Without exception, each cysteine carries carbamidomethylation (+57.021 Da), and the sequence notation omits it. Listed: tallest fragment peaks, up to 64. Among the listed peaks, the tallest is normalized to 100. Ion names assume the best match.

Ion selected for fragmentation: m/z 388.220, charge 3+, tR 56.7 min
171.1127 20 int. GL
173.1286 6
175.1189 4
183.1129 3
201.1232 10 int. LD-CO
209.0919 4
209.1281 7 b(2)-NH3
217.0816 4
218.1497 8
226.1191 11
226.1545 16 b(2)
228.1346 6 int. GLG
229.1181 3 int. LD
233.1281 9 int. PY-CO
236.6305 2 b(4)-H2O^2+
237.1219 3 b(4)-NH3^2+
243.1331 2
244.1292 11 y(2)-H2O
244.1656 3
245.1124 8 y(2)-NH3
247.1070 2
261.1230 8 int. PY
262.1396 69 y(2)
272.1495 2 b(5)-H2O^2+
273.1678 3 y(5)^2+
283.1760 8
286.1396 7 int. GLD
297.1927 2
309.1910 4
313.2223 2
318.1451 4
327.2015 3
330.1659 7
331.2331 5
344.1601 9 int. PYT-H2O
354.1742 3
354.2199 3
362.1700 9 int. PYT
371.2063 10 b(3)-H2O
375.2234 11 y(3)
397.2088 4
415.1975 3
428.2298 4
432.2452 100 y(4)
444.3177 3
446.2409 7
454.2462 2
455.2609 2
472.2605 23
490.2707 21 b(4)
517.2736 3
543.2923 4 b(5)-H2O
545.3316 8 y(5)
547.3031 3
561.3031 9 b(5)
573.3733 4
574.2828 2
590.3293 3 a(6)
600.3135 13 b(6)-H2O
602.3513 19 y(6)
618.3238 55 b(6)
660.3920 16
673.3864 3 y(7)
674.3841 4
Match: KPYTAGLGLDK
Certainty: 99%
Close rivals: none in contention
Modified residues: none; Calculated monoisotopic mass: 1161.6394 Da; Explained intensity: 73%; Bond coverage: 7 of 10; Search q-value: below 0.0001; Taxon: Ruegeria pomeroyi; Measured neutral mass: 1161.638 Da; Stretches of unproven order: K1-P2, Y3-T4, D10-K11

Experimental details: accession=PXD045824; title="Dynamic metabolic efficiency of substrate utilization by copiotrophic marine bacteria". Species in the dataset: Alteromonas macleodii and Ruegeria pomeroyi DSS-3. Conditions of this sample: strain: DSS-3; material: cells; medium: acetate. The digesting enzyme was trypsin. The mass spectrometer used for acquisition was Orbitrap Fusion.